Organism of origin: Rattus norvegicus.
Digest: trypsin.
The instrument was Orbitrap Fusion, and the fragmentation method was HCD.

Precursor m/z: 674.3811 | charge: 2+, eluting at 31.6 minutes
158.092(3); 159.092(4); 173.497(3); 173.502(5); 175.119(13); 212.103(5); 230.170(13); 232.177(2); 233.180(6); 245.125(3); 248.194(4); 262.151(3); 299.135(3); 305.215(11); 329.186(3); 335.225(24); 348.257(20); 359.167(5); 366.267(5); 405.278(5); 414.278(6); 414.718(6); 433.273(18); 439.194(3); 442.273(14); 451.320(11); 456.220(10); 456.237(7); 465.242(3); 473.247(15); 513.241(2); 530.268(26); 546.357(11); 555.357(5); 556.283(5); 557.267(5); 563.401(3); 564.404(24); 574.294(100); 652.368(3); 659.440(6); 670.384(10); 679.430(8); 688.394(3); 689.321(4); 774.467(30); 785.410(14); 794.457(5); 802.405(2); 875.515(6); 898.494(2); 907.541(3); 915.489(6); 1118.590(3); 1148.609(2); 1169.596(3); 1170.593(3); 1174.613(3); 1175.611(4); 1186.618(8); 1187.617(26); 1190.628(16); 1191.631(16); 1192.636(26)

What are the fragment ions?
- y(1)-NH3, 158.092
- y(1), 175.119
- int PN, 212.103
- y(2)-NH3, 245.125
- y(2), 262.151
- int PNS, 299.135
- whole tag, 305.215
- y(3)-NH3, 359.167
- a(1), 405.278
- b(1), 433.273
- y(4)-NH3, 456.220
- y(4), 473.247
- b(2), 546.357
- y(5)-H2O, 556.283
- y(5)-NH3, 557.267
- y(5), 574.294
- b(3), 659.440
- y(6), 689.321
- b(4), 774.467
- y(7), 802.405
- b(5), 875.515
- y(8), 915.489

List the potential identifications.
[TMTpro]-QLLDTPNSR (very high)